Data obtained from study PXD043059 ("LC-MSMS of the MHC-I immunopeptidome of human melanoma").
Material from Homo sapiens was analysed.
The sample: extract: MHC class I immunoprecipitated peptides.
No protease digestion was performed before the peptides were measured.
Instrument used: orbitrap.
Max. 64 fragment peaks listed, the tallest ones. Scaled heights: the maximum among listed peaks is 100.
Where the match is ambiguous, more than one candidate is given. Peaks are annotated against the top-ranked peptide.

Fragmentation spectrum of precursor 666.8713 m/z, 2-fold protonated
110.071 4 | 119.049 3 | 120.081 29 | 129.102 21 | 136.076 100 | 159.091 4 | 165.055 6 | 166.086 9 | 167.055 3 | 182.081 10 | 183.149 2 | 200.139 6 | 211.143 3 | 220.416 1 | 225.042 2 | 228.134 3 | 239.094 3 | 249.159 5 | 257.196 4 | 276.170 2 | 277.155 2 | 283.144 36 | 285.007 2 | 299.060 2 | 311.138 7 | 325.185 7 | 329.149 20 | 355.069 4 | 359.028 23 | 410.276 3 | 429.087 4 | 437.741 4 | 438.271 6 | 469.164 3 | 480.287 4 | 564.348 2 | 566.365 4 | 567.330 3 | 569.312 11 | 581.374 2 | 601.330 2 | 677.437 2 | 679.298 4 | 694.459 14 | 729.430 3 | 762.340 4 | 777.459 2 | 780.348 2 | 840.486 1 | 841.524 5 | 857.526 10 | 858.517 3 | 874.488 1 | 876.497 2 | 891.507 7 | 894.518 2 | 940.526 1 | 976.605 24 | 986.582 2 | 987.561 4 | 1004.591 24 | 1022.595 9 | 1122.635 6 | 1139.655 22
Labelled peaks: 120.081 -> imm F, 136.076 -> imm Y, 166.086 -> y1, 183.149 -> internal PL-CO, 200.139 -> internal LN-CO, 211.143 -> internal PL, 228.134 -> internal LN, 249.159 -> internal IY-CO, 257.196 -> internal KK, 276.170 -> internal FK, 277.155 -> internal IY, 283.144 -> a2, 311.138 -> b2, 325.185 -> internal PLN, 329.149 -> y2, 437.741 -> b7-NH3 2+, 438.271 -> internal PLNI, 567.330 -> b4, 601.330 -> internal PLNIY, 777.459 -> b6, 874.488 -> b7-NH3, 891.507 -> b7, 894.518 -> y7, 986.582 -> b8-H2O, 987.561 -> b8-NH3, 1004.591 -> b8, 1022.595 -> y8
First choice: YFKKPLNIYF
Conf.: 0.99
Modified residues: none
Formula: C69H97N13O14
Matched intensity: 57%
Cleavages seen: 7 of 9
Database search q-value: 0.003
Protein: V-type proton ATPase 116 kDa subunit a 1 (ATP6V0A1, Q93050)
Organism: Homo sapiens
Measured neutral mass: 1331.728 Da